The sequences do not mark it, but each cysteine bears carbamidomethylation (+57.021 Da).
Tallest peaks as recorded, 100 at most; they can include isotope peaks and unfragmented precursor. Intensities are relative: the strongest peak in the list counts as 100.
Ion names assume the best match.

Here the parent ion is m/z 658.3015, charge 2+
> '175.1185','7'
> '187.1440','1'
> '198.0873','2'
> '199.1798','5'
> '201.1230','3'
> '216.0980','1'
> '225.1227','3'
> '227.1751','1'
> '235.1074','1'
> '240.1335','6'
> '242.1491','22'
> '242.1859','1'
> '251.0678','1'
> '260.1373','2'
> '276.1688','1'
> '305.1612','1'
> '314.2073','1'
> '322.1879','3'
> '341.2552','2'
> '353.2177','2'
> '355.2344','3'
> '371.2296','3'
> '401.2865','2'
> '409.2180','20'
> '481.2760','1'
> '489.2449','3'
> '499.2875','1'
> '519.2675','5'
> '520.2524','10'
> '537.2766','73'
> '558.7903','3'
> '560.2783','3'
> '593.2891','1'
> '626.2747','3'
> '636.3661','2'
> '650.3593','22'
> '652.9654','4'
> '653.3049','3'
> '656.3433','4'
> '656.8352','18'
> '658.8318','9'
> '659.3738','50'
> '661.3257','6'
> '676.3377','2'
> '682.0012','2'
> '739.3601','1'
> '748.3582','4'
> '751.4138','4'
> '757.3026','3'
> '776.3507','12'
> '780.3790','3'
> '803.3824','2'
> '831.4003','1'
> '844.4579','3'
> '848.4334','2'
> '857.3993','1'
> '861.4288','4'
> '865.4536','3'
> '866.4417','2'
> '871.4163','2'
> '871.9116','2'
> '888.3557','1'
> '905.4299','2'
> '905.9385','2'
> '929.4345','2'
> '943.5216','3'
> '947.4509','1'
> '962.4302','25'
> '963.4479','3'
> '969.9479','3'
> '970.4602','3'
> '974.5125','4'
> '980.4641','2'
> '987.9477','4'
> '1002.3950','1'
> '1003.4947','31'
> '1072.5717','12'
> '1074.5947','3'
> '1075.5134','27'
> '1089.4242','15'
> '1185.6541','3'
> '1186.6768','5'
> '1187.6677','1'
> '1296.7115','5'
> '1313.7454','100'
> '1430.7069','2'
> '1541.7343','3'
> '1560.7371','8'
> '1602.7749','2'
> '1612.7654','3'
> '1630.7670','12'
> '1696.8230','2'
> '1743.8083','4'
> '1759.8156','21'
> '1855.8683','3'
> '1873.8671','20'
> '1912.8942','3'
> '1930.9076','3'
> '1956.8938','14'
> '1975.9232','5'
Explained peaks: {"175.1185": "y1 +R", "626.2747": "y4 +CQY", "757.3026": "y5 +M", "888.3557": "y6 +M", "1002.3950": "y7 +N", "1089.4242": "y8 +S", "227.1751": "b2 +LL", "314.2073": "b3 +S", "199.1798": "a2"}
Ranking: {"LLSNMMCQYR": "probable, 90%"}
Mods: only the fixed ones; Monoisotopic mass: 1314.5883 Da; Error: +0.1 ppm; Share of listed intensity explained: 5%; Bond coverage: 6 of 9; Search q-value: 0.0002; Species: Homo sapiens; Precursor neutral mass: 1314.588 Da

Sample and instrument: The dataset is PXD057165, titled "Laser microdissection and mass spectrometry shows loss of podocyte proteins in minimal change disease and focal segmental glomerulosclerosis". Origin (species): Homo sapiens. FFPE kidney sections on PEN slides, deparaffinized; glomeruli laser-microdissected; proteins extracted by heating at 98°C in Tris/zwittergent, reduced with TCEP, alkylated with iodoacetamide, digested with trypsin/LysC; label-free LC-MS/MS on Q Exactive. Proteins were subjected to digestion with trypsin. Acquired on Q Exactive.